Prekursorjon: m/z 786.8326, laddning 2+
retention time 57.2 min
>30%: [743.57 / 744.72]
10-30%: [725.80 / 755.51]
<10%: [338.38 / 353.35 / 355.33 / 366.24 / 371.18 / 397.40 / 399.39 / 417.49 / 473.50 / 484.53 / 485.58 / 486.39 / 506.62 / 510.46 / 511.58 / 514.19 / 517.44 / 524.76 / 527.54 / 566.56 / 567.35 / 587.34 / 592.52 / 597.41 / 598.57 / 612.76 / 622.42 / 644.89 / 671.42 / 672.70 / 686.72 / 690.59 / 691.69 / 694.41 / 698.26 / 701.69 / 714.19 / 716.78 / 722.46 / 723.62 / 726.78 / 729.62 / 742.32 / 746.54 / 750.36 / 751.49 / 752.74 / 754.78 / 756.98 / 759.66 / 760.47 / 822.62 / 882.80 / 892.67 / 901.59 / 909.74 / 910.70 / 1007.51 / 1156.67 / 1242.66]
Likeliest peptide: SNESDMSQQEVYR (probable)
Precursor mass error: -1.0 ppm
Explained intensity: 39%
Neutral mass: 1571.651 Da
Order taken from the database: N2-E3, S4-M6, E10-V11, Y12-R13
Fragment annotation:
- 338.38: y2
- 566.56: y4
- 694.41: y5
- 822.62: y6
- 909.74: y7
- 1242.66: y10
- 743.57: y12(2+)
- 751.49: b7
- 1007.51: b9

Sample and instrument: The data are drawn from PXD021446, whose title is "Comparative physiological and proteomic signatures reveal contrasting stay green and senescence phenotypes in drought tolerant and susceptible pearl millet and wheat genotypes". Species listed for the study: Triticum aestivum and [Pennisetum] glaucum subsp. monodii. Sample conditions: extract: total protein, SDS-PAGE pre-fractionated, in-gel tryptic digest. The proteins were cleaved with trypsin. Run on LTQ Orbitrap Elite, fragmented with CID. Fragments were measured at unit resolution, so match them within 0.5 m/z.